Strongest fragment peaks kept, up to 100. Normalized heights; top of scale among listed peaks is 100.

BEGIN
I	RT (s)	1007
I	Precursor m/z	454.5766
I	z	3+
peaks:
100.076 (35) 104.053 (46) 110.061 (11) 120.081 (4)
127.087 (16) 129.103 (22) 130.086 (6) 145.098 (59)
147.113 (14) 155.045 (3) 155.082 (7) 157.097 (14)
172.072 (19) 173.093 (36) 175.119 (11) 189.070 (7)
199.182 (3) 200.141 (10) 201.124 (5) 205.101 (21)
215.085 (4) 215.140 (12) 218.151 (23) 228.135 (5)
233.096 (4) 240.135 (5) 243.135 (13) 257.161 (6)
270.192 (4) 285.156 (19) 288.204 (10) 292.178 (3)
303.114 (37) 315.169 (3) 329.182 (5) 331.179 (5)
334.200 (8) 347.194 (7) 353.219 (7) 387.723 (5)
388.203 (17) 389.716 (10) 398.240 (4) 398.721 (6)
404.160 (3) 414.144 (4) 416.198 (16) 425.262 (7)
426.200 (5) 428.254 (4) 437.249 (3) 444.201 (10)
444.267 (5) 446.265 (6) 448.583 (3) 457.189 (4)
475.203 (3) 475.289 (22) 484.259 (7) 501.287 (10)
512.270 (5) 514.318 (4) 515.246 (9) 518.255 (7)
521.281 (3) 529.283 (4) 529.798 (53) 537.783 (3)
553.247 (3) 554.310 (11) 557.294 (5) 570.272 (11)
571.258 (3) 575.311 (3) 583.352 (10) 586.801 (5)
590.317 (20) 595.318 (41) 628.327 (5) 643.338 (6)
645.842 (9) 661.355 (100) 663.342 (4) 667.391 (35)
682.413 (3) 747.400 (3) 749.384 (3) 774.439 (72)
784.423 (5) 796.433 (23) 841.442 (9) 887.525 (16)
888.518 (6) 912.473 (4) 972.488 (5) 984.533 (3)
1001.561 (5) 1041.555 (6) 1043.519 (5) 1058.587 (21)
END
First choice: ATMGNLIADKEAK, 99%
Mods: none | Explained intensity: 66% | Bond coverage: 12 of 12 | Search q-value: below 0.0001 | Protein: Proteasome subunit beta (psmB, Q6LZD4) | Taxon: Methanococcus maripaludis | Observed mass: 1360.708 Da | Order taken from the database: none
Fragment assignments: 104.053 is imm M; 129.103 is y1-18; 130.086 is y1-17; 145.098 is a2; 147.113 is y1; 155.082 is b2-18; 172.072 is internal GN; 173.093 is b2; 189.070 is internal MG; 200.141 is y2-18; 201.124 is y2-17; 205.101 is internal TM-28; 215.085 is internal TM-18; 218.151 is y2; 228.135 is internal NL; 233.096 is internal TM; 285.156 is internal GNL; 303.114 is internal MGN; 315.169 is internal ADK; 329.182 is y3-18; 331.179 is y6(2+); 347.194 is y3; 387.723 is y7(2+); 398.240 is internal GNLI; 404.160 is internal TMGN; 416.198 is internal MGNL; 428.254 is internal IADK; 444.267 is y8(2+); 457.189 is b5-18; 475.203 is b5; 475.289 is y4; 501.287 is y9(2+); 521.281 is y10-17(2+); 529.798 is y10(2+); 570.272 is b6-18; 571.258 is b6-17; 586.801 is y11-17(2+); 590.317 is y5; 595.318 is y11(2+); 643.338 is y6-18; 645.842 is y12(2+); 661.355 is y6; 774.439 is y7; 887.525 is y8; 984.533 is y9-17; 1001.561 is y9; 1041.555 is y10-17; 1058.587 is y10

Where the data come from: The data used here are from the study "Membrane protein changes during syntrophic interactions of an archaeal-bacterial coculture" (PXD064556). The study's record names Nitratidesulfovibrio vulgaris str. Hildenborough and Methanococcus maripaludis S2. Recorded for this sample: material: whole cells; medium: CCMA medium, anaerobic, 37 °C; time: stationary phase. Cleaved with trypsin. Measured on Orbitrap Exploris 480 (HCD).